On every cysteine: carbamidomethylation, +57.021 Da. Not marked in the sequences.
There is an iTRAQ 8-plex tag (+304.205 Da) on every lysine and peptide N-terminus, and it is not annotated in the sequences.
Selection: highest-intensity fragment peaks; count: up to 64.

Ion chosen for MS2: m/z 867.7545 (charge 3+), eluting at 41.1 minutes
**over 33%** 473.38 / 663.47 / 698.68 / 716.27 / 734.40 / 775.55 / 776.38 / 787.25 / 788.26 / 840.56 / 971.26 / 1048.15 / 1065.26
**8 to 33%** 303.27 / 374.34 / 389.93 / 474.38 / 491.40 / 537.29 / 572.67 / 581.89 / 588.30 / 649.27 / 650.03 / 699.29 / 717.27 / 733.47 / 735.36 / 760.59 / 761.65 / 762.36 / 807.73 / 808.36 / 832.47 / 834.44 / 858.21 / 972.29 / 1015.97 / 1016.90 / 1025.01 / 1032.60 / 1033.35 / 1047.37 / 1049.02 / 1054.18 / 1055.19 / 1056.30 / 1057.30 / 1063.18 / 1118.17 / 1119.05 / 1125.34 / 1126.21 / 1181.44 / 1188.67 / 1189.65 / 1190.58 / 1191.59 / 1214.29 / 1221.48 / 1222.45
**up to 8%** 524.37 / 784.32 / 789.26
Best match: ADRDESSPYAAM(diox)LAAQDVAQR
Match confidence: highly likely
Modifications: dioxidation on M12 | Precursor mass error: -1.0 ppm | Explained intensity: 47% | Cleavages seen: 12 of 20 | Protein: Small ribosomal subunit protein uS11 (Rps14, P13471) | Residues: 64-84 | Measured neutral mass: 2600.242 Da | Residues the ladder does not order: A1-D4, E5-P8, V18-Q20
Fragment assignments:
| m/z | ion |
|---|---|
| 473.38 | y4 |
| 474.38 | y4 13C |
| 524.37 | b7-H2O++ |
| 581.89 | b8++ |
| 588.30 | y5 |
| 663.47 | b9++ |
| 698.68 | b10++ |
| 716.27 | y6 |
| 717.27 | y6 13C |
| 734.40 | b11++ |
| 762.36 | b4 |
| 787.25 | y7 |
| 788.26 | y7 13C |
| 858.21 | y8 |
| 971.26 | y9 |
| 972.29 | y9 13C |
| 1065.26 | b7 or b17++ |
| 1214.29 | b20++ |

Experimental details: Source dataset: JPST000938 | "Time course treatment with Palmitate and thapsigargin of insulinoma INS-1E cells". The sample is from Rattus rattus. Sample conditions: material: INS-1E insulinoma cells; strain: INS-1E. Protein digestion was performed with trypsin. Tandem mass spectra were obtained on LTQ Orbitrap Velos by means of CID fragmentation. Fragment m/z values are accurate only to about 0.5.